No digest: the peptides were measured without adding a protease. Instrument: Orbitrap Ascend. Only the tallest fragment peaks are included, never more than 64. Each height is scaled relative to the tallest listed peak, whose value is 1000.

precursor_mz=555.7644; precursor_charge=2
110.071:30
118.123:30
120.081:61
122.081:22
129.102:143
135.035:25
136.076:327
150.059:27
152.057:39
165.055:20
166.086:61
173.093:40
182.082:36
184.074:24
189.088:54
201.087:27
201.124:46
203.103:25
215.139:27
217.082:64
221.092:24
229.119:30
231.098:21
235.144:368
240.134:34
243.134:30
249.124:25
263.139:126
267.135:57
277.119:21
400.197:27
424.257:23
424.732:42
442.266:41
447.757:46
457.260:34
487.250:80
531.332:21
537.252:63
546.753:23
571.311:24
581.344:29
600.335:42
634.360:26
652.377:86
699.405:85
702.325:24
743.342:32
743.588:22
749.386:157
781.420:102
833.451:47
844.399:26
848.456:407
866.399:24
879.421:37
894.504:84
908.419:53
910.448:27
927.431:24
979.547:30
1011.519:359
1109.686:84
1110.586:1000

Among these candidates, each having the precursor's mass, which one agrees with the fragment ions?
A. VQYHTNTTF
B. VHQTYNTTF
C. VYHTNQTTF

The answer is VYHTNQTTF, option C. Number of matched b and y ions: 4 for A, 4 for B and 6 for C.

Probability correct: 99%
Assigned peaks: Imm-H (110.07) | Imm-F (120.08) | Imm-Y (136.08) | y1 (166.09) | a2 (235.14) | y2-H2O (249.12) | b2 (263.14) | y2 (267.14) | b3 (400.20) | parent-H2O++ (546.75) | b6 (743.34) | b7 (844.40) | b8-H2O (927.43)
Probable co-eluting peptide: VYVDKVEKM (2+), giving y1 (150.06) | y5 (634.36) | y6 (749.39) | y7 (848.46) | y8 (1011.52)